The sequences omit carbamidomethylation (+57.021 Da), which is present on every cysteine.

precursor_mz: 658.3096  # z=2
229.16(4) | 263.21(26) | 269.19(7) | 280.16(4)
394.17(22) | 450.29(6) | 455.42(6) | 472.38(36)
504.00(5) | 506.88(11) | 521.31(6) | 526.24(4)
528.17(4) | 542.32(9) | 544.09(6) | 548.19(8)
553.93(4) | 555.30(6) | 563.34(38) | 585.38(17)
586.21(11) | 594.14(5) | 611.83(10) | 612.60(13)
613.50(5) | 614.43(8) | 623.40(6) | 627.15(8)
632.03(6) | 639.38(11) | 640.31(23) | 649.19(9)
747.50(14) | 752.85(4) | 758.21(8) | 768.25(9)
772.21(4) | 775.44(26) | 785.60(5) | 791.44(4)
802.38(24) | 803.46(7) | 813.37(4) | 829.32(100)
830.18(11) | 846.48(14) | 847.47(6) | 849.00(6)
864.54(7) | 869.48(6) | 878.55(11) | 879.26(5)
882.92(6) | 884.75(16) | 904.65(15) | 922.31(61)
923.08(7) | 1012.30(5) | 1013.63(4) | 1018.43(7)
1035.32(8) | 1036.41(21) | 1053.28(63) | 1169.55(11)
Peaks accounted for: 263.21 -> y2+ +PF, 394.17 -> y3+ +M, 768.25 -> y6+ +NLF, 869.48 -> y7+ +T, 548.19 -> b5+, 775.44 -> b7+ +NL, 922.31 -> b8+ +F, 1053.28 -> b9+ +M, 758.21 -> b7-NH3+, 1035.32 -> b9-H2O+, 1036.41 -> b9-NH3+, 649.19 -> precursor-H2O++
Proposed sequence: GIM[Oxidation]ETNLFMPF 0.99
PTMs: oxidation on M3; Monoisotopic mass: 1314.5988 Da; Precursor error: +4.4 ppm; Matched intensity: 32%; Backbone bonds with an ion: 5 of 10; Protein's organism: Acetobacterium wieringae; Precursor neutral mass: 1314.605 Da; Specificity: one end was not made by the enzyme

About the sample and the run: Species listed for the study: Acetobacterium wieringae and Anaerotignum neopropionicum DSM 3847. Cell pellets lysed in SDS buffer with sonication; 60 µg protein run shortly on SDS-PAGE, lane cut into four slices, reduced, alkylated, in-gel trypsin digested, C18 cleanup; nanoLC C18 reversed phase, LTQ-Orbitrap XL positive mode, data-dependent CID MS/MS, label-free quantitation. The sample: strain: Acetobacterium wieringae strain JM + Anaerotignum neopropionicum DSM 3847; material: cell pellet; treatment: carbon monoxide with 20 mM acetate; medium: basal medium with 1 mM formate, 0.1 g/L yeast extract, 20 mM acetate, CO/N2/CO2 (50:30:20) headspace; time: day 4; extract: SDS lysate, in-gel trypsin digest; fraction: gel slice 1. Digestion enzyme: trypsin. The method of fragmentation was CID. MS2 resolution: low (0.5 m/z tolerance).